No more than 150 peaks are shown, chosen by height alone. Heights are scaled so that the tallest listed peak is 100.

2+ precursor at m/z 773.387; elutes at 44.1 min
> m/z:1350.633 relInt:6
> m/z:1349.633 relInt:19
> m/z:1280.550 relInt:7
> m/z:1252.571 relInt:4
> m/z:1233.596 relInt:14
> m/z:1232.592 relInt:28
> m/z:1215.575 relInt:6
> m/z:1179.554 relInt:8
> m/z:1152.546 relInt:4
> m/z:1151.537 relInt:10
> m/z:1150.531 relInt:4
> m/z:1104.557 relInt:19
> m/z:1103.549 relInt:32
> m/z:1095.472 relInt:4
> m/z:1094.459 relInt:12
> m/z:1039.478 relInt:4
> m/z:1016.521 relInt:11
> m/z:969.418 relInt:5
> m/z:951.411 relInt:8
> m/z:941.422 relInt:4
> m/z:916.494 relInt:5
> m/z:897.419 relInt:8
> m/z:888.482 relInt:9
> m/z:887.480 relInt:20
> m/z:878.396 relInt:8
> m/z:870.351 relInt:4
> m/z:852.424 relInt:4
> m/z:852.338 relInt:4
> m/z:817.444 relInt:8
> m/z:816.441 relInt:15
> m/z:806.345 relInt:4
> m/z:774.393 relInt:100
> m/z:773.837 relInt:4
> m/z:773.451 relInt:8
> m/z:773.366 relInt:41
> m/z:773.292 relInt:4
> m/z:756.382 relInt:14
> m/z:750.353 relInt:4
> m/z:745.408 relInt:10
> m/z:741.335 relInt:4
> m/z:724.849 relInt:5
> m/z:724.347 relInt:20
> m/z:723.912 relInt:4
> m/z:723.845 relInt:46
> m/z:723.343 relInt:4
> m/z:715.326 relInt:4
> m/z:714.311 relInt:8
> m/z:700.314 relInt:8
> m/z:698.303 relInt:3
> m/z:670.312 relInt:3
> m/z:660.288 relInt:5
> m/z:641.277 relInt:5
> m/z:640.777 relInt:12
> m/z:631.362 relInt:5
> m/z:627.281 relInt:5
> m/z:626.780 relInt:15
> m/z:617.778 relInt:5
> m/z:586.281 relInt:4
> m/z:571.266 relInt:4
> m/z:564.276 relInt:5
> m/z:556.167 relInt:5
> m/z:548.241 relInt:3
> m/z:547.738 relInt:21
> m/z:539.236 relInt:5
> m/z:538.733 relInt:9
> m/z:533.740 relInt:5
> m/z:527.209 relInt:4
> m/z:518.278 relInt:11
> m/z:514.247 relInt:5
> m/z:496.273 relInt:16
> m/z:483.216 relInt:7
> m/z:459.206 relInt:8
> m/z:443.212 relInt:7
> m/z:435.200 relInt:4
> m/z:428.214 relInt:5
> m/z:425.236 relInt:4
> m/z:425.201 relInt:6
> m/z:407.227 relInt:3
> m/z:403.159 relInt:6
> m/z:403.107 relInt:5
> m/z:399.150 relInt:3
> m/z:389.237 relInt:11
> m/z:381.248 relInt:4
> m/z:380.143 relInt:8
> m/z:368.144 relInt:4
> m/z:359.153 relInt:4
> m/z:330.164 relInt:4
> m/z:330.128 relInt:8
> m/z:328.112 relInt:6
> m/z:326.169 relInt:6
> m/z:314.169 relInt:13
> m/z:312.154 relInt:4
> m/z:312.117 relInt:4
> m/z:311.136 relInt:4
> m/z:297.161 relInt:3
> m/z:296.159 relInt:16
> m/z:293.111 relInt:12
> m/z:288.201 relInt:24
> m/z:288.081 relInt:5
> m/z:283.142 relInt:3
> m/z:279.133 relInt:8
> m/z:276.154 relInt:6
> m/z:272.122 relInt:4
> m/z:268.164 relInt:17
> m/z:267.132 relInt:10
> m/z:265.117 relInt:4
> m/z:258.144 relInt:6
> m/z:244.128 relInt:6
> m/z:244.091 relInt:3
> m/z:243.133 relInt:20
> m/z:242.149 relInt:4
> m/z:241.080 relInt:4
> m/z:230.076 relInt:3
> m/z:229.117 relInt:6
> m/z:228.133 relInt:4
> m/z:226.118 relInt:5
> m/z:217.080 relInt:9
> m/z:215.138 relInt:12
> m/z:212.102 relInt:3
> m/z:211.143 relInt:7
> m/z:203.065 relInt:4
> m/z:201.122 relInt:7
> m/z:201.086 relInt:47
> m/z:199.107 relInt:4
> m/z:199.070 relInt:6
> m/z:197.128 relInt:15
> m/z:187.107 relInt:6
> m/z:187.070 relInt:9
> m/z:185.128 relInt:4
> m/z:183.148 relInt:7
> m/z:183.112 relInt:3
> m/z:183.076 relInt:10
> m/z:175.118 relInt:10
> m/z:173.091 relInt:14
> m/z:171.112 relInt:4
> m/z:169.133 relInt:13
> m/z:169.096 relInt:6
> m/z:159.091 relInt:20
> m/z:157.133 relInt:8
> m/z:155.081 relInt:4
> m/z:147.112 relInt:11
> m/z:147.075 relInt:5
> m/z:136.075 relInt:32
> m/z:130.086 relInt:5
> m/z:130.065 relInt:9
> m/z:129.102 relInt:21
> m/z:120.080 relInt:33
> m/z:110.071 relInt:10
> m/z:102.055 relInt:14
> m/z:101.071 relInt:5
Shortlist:
* EAIESEAANLELEK (secure)
Chemical formula: C65H108N16O27
Calculated monoisotopic mass: 1544.7570 Da
Intensity explained: 28%
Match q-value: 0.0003
Source protein: Golgin subfamily A member 6-like protein 22 (LOC116295771, A0A6P8HW00)
Location: 289-302
Neutral mass: 1544.759 Da
Residues the ladder does not order: E1-A2
Annotated peaks: 102.055 a1; 129.102 y1-H2O; 130.086 y1-NH3; 147.112 y1; 173.091 a2; 183.076 b2-H2O; 201.086 b2; 258.144 y2-H2O; 272.122 internal EAA; 276.154 y2; 296.159 b3-H2O; 297.161 b3-H2O iso1; 312.154 internal IES-H2O; 314.169 b3; 330.164 internal IES; 359.153 internal SEAA; 389.237 y3; 425.201 b4-H2O; 428.214 internal ANLE; 443.212 b4; 459.206 internal IESE; 518.278 y4; 631.362 y5; 745.408 y6; 816.441 y7; 817.444 y7 iso1; 887.480 y8; 888.482 y8 iso1; 1016.521 y9; 1103.549 y10; 1104.557 y10 iso1; 1215.575 y11-NH3; 1232.592 y11; 1233.596 y11 iso1

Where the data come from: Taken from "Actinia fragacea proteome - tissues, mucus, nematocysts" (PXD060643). The sample was sourced from Actinia fragacea. Recorded for this sample: extract: SDT buffer protein extract, trypsin digest. Peptides were generated by digestion with trypsin. Instrument = Q Exactive HF.